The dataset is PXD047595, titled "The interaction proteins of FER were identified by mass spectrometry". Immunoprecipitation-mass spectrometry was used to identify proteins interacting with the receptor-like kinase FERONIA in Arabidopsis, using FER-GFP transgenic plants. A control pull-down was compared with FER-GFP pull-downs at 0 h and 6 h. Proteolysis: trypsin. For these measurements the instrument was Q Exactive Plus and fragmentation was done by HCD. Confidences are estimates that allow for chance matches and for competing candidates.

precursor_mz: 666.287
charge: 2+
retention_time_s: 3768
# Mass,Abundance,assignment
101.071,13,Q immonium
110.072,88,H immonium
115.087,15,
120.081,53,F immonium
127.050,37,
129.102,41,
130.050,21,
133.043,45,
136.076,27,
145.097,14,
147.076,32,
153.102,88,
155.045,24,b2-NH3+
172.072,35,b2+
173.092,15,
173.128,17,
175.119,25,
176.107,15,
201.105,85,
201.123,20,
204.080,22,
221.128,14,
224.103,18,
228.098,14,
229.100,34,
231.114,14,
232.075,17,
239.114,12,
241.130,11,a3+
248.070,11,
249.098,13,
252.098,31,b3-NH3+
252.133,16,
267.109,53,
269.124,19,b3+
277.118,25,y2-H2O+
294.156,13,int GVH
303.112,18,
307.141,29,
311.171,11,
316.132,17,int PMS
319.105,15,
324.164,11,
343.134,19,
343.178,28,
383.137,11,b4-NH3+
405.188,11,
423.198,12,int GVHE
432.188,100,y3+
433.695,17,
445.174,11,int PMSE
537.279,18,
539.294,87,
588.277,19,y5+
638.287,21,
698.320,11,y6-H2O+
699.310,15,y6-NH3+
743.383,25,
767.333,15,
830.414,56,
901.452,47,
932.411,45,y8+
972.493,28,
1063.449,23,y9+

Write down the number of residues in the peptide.
Its length is 12 residues.

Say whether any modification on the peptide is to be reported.
No, there is none to report.

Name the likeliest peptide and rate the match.
1) GNPMSEQGVHEF | very strong, 99%

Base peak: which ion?
The identity of the m/z 432.188 peak is y3+: the last 3 residues (HEF), charge 1+.

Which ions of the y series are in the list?
y3, y5, y8 and y9.

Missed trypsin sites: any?
None were missed.